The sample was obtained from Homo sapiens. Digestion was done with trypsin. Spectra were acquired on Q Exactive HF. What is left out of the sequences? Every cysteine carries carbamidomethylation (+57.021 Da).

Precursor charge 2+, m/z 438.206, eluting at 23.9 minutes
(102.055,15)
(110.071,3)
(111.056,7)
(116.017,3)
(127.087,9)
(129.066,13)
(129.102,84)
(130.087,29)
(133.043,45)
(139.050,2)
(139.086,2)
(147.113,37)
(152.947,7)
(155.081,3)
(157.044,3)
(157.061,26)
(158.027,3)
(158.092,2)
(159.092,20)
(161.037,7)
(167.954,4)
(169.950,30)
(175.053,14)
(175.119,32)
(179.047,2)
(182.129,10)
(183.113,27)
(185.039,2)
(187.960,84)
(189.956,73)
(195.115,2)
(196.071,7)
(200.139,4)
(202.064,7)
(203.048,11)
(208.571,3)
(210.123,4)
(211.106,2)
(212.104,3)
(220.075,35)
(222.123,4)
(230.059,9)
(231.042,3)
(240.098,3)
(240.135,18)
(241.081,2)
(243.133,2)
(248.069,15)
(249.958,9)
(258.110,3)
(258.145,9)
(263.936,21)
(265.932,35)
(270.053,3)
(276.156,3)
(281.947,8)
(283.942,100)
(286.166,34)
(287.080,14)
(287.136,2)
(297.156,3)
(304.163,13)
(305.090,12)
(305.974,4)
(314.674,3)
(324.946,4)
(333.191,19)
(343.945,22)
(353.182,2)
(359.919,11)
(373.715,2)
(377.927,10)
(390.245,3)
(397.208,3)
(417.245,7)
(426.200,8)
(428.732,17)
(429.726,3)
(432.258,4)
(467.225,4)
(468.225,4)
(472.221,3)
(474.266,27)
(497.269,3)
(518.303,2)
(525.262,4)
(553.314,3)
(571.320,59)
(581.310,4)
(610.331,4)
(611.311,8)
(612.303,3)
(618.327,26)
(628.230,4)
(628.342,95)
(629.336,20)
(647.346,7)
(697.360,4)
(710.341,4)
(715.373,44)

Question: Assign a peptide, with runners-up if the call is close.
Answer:
- CSGPGLER (almost certain)

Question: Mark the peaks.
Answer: {"102.055": "imm E", "133.043": "a1", "158.092": "y1-NH3", "175.119": "y1", "212.104": "internal GPG", "220.075": "a2", "230.059": "b2-H2O", "248.069": "b2", "286.166": "y5^2", "287.080": "b3-H2O", "287.136": "y2-NH3", "304.163": "y2", "305.090": "b3", "314.674": "y6^2", "397.208": "internal PGLE", "417.245": "y3", "474.266": "y4", "553.314": "y5-H2O", "571.320": "y5", "610.331": "y6-H2O", "611.311": "y6-NH3", "628.342": "y6", "697.360": "y7-H2O", "715.373": "y7"}

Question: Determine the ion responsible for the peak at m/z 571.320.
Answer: m/z 571.320 is assigned as y5, that is, the last 5 residues (PGLER), charge 1+.